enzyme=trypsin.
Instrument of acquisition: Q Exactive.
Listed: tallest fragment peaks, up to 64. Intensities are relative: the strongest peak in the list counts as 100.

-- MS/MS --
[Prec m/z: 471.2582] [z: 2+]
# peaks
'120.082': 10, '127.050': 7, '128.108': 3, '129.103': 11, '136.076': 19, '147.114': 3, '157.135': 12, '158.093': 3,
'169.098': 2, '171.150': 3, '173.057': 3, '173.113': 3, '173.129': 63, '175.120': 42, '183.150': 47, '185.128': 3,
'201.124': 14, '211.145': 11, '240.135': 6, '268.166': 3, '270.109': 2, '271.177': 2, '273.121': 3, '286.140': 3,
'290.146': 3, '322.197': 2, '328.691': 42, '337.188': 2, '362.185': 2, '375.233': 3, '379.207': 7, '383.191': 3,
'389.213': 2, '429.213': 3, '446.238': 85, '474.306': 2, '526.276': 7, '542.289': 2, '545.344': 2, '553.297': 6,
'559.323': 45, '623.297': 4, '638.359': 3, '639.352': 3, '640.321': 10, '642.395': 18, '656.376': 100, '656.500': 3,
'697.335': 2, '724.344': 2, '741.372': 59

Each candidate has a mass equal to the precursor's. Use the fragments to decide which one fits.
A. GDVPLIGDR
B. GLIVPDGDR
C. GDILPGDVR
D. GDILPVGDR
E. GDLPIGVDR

Pick E, GDLPIGVDR. Series b and y, matched ions: 3 for A, 2 for B, 8 for C, 7 for D and 11 for E.

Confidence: 99%
Annotation: 175.120 [y1], 290.146 [y2], 389.213 [y3], 446.238 [y4], 559.323 [y5], 656.376 [y6], 328.691 [y6(2+)], 173.057 [b2], 286.140 [b3], 383.191 [b4], 553.297 [b6], 158.093 [y1-17], 273.121 [y2-17], 429.213 [y4-17], 542.289 [y5-17], 638.359 [y6-18], 639.352 [y6-17], 183.150 [internal LP-28], 211.145 [internal LP], 268.166 [internal PIG]